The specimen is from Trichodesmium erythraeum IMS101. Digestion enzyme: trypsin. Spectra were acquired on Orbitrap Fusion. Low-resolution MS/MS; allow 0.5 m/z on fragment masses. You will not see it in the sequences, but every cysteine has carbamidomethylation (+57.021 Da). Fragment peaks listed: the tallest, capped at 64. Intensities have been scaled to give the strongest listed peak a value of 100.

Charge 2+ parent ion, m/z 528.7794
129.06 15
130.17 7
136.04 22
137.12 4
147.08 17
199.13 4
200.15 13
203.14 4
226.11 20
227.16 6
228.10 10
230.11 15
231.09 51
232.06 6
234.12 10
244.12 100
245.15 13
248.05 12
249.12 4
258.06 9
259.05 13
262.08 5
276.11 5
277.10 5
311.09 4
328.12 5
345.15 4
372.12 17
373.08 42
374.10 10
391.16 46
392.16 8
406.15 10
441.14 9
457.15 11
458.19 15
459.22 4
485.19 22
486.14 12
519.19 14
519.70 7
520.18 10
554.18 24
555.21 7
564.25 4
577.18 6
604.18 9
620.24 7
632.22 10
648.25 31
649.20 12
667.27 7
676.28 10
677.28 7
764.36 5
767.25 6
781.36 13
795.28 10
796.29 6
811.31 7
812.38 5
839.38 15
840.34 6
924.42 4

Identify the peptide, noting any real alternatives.
QFNIYFPK [0.99]

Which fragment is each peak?
129.06: y1-H2O
136.04: Y immonium
147.08: y1
226.11: y2-H2O
244.12: y2
248.05: a2
258.06: b2-H2O
259.05: b2-NH3
276.11: b2
372.12: b3-H2O
373.08: b3-NH3 or y3-H2O
391.16: y3
392.16: y3 iso1
485.19: b4-H2O
519.70: precursor-H2O++
554.18: y4
555.21: y4 iso1
648.25: b5-H2O
667.27: y5
764.36: y6-NH3
781.36: y6
795.28: b6-H2O

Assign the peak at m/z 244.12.
It is y2 at m/z 244.12: the last 2 residues (PK), charge 1+.

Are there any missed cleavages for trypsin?
No, none.

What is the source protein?
DUF2996 domain-containing protein (Tery_1808, Q114K9), residues 90 to 97.